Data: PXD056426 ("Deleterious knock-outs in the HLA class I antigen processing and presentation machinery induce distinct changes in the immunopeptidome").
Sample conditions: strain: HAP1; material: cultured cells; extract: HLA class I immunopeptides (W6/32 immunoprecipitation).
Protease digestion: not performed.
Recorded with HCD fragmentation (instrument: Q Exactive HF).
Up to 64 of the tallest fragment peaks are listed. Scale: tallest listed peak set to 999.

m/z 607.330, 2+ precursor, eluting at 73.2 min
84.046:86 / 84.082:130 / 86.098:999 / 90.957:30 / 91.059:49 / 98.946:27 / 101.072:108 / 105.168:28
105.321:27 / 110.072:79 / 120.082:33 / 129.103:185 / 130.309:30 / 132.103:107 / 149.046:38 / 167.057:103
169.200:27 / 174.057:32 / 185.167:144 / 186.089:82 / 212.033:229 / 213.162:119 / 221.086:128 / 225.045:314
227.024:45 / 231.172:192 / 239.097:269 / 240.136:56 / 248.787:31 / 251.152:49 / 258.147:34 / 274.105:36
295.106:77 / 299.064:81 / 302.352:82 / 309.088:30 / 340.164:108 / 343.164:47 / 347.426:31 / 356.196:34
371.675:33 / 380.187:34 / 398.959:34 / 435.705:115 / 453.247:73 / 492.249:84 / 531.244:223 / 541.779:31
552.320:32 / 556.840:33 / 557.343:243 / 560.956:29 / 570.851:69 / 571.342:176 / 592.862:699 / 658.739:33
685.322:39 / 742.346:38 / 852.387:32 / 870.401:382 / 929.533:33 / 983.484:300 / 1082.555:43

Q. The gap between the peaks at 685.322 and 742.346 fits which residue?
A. Observed difference: 57.024. Matching residue: glycine (G). Residue mass: 57.021.

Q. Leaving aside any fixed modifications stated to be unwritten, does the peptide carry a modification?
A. No reportable modification.

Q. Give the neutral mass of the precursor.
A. It is 1212.645 Da, since (m/z − 1.00728) × 2 gives that value.

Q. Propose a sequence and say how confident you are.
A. {"KETGDPGGQLVL": "very high, 99%"}

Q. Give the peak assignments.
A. 84.046 (E-H2O immonium), 84.082 (K-NH3 immonium), 86.098 (L/I immonium), 101.072 (Q immonium), 132.103 (y1), 213.162 (y2-H2O), 231.172 (y2), 240.136 (b2-H2O), 258.147 (b2), 274.105 (internal-TGD), 340.164 (internal-PGGQ), 343.164 (b7++), 356.196 (internal-GGQL), 371.675 (b8++), 435.705 (b9++), 453.247 (internal-PGGQL), 492.249 (b10++), 531.244 (b5), 541.779 (b11++), 552.320 (internal-PGGQLV), 685.322 (b7), 742.346 (b8), 852.387 (b9-H2O), 870.401 (b9), 983.484 (b10), 1082.555 (b11)

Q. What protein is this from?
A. Helicase MOV-10 (MOV10, Q9HCE1), residues 666 to 677.

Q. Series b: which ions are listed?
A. b2, b5, b7, b8, b9, b10 and b11.

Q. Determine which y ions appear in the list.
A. y1 and y2.

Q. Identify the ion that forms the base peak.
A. That's L/I immonium at m/z 86.098, in other words the immonium ion of leucine or isoleucine.